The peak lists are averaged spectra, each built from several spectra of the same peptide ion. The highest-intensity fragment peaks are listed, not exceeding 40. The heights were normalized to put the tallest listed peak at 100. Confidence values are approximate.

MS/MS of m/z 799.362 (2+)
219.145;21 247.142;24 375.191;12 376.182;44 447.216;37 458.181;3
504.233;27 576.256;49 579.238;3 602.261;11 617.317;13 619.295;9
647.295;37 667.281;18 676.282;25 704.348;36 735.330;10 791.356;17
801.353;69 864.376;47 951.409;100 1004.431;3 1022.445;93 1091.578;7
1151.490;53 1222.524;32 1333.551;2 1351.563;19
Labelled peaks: 951.409 -> y8, 1022.445 -> y9, 1151.490 -> y10, 576.256 -> b5, 864.376 -> y7, 376.182 -> b3, 447.216 -> b4, 647.295 -> b6, 704.348 -> y6, 1222.524 -> y11, 504.233 -> y4, 676.282 -> y12++, 247.142 -> b2, 219.145 -> a2, 1351.563 -> y12, 667.281 -> y12-H2O++, 617.317 -> y5, 375.191 -> y3, 619.295 -> a6, 1004.431 -> y9-H2O, 1333.551 -> y12-H2O
Best candidate: FVEAEASC[+57.0215]SLEEAR [99%]
Mods: carbamidomethylation on C8
Matched intensity: 85%
Residues whose order the peaks leave open: F1-V2, E12-R14

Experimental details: Source species: Zea mays. Which fragmentation method? CID.